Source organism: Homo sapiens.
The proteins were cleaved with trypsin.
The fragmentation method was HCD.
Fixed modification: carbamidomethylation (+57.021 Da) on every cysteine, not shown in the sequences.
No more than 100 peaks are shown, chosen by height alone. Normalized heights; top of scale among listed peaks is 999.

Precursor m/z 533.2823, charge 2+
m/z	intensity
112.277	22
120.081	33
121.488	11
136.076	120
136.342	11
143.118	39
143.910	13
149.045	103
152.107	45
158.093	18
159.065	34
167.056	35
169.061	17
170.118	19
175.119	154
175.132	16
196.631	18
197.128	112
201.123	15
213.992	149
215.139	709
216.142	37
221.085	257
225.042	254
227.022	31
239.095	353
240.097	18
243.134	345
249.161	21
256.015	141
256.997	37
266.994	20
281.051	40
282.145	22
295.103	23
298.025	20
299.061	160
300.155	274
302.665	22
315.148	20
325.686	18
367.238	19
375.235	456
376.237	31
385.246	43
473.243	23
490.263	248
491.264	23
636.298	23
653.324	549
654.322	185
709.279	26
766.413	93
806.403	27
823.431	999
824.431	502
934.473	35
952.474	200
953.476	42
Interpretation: LQ[Deamidated]GLYDSLR - high
Elemental formula: C47H76N12O16 | Monoisotopic mass: 1064.5502 Da | Bond coverage: 7 of 8 | Organism: Homo sapiens
Ions assigned: imm. Y at 136.08, y1-NH3 at 158.09, y1 at 175.12, internal SL at 201.12, a2 at 215.14, a2 13C at 216.14, b2 at 243.13, b3-H2O at 282.15, b3 at 300.16, y3 at 375.24, y3 13C at 376.24, y4 at 490.26, y4 13C at 491.26, y5-NH3 at 636.30, y5 at 653.32, y5 13C at 654.32, y6 at 766.41, y7-NH3 at 806.40, y7 at 823.43, y7 13C at 824.43, y8 at 952.47, y8 13C at 953.48